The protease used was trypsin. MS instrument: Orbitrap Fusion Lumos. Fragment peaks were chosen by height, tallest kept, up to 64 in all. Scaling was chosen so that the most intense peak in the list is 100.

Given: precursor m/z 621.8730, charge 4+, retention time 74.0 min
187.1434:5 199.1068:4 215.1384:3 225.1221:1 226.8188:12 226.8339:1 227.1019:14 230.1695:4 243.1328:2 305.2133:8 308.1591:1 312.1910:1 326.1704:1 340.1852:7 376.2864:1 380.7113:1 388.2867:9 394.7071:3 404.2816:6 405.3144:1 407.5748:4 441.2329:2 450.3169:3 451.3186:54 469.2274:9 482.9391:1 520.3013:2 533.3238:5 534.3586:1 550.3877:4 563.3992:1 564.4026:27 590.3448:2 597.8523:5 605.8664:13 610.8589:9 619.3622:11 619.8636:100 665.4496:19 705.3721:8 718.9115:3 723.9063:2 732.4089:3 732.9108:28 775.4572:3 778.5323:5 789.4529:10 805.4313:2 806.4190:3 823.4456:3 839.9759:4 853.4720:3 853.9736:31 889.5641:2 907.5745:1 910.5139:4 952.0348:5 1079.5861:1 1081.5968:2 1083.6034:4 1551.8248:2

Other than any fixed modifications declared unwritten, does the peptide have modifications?
Modified: yes (a TMTpro tag on the N-terminus, a TMTpro tag on K6 and a TMTpro tag on K14).

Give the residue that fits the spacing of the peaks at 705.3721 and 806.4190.
The match is threonine (T): gap 101.0469, residue mass 101.0477.

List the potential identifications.
(tmtpro)-VEGDTK(tmtpro)PELELTLK(tmtpro) - very high, 99%

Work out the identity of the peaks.
b6++	619.8636
y1+	451.3186
b10++	853.9736
b8++	732.9108
y2+	564.4026
y3+	665.4496
internal PE	227.1019
b9++	789.4529
internal PELE	469.2274
b6-H2O++	610.8589
b4+	705.3721
tag ion	305.2133
internal PEL	340.1852
b1+	404.2816
y4+	778.5323
b12-H2O++	952.0348
internal LT-CO	187.1434
b2+	533.3238
b11++	910.5139
internal PE-CO	199.1068
internal LT	215.1384
b5+	806.4190
internal EL	243.1328
y5-H2O+	889.5641
b8-H2O++	723.9063
b3+	590.3448
a1+	376.2864
y5+	907.5745
internal TK(tmtpro)	534.3586
internal EL-H2O	225.1221